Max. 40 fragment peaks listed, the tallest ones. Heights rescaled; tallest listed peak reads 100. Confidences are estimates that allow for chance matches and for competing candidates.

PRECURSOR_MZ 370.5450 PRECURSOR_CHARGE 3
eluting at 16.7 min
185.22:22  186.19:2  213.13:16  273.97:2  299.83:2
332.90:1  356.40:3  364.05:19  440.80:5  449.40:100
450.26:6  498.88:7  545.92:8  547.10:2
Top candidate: LVWVNSHVR (prob. 99%)
PTMs: none
Molecular formula: C51H80N16O12
Calculated monoisotopic mass: 1108.6142 Da
Error: -0.9 ppm
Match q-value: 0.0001
From protein: Ribosomal protein S9 (Tb08.28F14.630, Q57W62)
Order not shown by the fragments: V4-R9
What each peak is:
y_7^2+ 449.40
a_2 185.22
b_2 213.13
y_8^2+ 498.88
y_6^2+ 356.40
y_7^3+ 299.83

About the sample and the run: Origin (species): Trypanosoma brucei brucei TREU927. The sample: strain: TREU927; material: affinity-purified mitoribosomal small subunit assembly intermediate. Enzymatic digestion was performed using trypsin. Source instrument: LTQ Orbitrap Elite. Fragment m/z values are accurate only to about 0.5.